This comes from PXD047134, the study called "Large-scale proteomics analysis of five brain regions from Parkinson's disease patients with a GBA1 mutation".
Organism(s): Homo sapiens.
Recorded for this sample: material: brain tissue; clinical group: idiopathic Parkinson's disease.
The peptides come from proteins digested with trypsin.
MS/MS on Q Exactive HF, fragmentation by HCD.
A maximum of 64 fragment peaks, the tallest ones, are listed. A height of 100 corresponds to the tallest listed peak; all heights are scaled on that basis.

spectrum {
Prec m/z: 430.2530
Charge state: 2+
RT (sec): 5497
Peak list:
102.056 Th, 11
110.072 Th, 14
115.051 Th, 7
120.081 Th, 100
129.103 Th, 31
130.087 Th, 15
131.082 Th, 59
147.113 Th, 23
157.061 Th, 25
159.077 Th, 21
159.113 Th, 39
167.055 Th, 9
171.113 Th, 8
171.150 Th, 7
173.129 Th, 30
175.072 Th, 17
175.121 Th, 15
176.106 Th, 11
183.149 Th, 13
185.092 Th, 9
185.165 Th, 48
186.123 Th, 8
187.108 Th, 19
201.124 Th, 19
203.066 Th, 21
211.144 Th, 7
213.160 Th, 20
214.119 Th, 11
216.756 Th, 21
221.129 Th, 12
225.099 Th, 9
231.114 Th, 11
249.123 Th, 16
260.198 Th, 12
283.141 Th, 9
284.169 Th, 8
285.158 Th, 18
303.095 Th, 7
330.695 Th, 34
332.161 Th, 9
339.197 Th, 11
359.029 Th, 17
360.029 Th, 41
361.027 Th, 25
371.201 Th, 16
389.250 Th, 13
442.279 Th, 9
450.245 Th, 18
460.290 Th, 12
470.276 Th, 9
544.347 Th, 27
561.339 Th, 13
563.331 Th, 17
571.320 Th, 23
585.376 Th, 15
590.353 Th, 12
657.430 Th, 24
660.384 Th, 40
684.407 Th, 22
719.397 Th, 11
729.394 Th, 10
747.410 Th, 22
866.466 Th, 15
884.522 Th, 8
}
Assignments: a(2) (175.072), y(1) (175.121), b(2) (203.066), y(4) (544.347), y(5) (657.430)
Candidate peptides:
1. SDLKQLR (55%)
2. SDLGNLLK (15%)
3. none of these (30%)
Different peptides fit this precursor.
Neutral mass: 858.491 Da